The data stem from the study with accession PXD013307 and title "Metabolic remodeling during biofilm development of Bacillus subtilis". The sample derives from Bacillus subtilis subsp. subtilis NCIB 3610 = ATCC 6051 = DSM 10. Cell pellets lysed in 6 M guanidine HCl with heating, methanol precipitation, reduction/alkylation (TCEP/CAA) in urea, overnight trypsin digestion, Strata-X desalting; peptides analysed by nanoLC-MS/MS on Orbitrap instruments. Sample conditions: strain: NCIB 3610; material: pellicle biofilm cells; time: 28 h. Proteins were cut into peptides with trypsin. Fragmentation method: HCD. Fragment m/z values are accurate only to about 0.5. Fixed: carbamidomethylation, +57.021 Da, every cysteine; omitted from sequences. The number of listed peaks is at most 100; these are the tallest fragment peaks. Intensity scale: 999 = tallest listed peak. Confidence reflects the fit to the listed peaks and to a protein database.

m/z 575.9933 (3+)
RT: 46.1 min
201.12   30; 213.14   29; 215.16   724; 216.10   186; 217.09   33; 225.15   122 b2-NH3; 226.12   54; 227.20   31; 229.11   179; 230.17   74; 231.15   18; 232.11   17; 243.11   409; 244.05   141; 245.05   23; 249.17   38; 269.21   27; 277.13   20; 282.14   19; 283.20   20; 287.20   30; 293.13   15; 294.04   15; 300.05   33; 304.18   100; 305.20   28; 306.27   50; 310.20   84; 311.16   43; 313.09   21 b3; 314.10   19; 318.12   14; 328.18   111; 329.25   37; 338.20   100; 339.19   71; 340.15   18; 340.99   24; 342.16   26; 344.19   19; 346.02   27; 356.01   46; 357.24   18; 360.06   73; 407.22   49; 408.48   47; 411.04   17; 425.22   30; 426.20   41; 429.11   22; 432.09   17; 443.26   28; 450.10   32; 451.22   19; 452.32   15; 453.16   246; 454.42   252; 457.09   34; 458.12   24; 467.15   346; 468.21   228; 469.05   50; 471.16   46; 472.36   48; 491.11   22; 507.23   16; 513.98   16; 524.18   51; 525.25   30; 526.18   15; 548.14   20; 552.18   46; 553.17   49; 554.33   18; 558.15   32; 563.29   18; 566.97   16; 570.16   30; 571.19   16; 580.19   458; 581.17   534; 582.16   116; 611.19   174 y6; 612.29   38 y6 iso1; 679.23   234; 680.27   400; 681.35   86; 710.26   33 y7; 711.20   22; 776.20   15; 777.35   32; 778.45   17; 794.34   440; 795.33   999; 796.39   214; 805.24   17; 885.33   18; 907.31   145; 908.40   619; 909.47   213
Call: LQAILYGGSIVPANGPR, good
PTMs: none | Theoretical neutral mass: 1724.9574 Da | Precursor mass error: +0.4 ppm | Share of listed intensity explained: 4% | Species: Bacillus subtilis | Neutral mass: 1724.958 Da | Order taken from the database: L1-A3, I4-I10, P12-R17